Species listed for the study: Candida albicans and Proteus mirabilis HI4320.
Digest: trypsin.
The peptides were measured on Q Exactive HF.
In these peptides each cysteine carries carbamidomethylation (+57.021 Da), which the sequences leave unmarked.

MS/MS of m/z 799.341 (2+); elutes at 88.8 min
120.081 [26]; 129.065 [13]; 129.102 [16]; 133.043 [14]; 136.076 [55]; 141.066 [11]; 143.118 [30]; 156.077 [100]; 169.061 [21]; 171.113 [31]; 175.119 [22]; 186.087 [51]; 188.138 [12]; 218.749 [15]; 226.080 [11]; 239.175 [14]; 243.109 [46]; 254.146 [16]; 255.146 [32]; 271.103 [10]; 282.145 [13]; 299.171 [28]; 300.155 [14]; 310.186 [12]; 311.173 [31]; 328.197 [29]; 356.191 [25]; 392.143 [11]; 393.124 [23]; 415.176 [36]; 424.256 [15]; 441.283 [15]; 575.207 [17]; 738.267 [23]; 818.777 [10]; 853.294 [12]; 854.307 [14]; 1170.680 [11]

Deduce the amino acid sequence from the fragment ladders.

The precursor at m/z 799.341 with charge 2+ has a neutral mass of 1596.667 Da.

y ions, from the C-terminus, starting at water plus a proton (19.018):
y1 156.077: +137.059 = H
y2 255.146: +99.069 = V
y3 415.176: +160.030 = C(+57.02)
y4 575.207: +160.031 = C(+57.02)
y5 738.267: +163.060 = Y
y6 853.294: +115.027 = D
MH+ exceeds the last y ion by 744.38, corresponding to residues left unassigned

The b series goes from the N-terminus, and its starting value is a proton (1.007):
b2 171.113: +170.106 = a gap consistent with A + V, or G + L/I
b3 299.171: +128.058 = Q
b4 356.191: +57.020 = G

Joining the ladders at b 356.191 and y 853.294: 389.20 = residues left unassigned

So far the sequence reads {170.106}QG{389.20}DYCCVH, with masses in place of the unread parts.

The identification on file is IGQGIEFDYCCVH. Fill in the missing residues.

The gap of 170.106 is IG, calculated 170.106.
The gap of 389.20 is IEF, calculated 389.195.
The whole peptide comes to 1596.670 Da, against 1596.667 measured.

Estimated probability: 0.99
Ions assigned: y1 at 156.077, immonium Y at 136.076, int(GQ) at 186.087, int(GQG) at 243.109, y3 at 415.176, y2 at 255.146, b2 at 171.113, a2 at 143.118, a4 at 328.197, b3 at 299.171, immonium F at 120.081, b4 at 356.191, y5 at 738.267, y4 at 575.207, immonium C(cam) at 133.043, int(GIE) at 300.155, b3-NH3 at 282.145, y6 at 853.294, int(EFD) at 392.143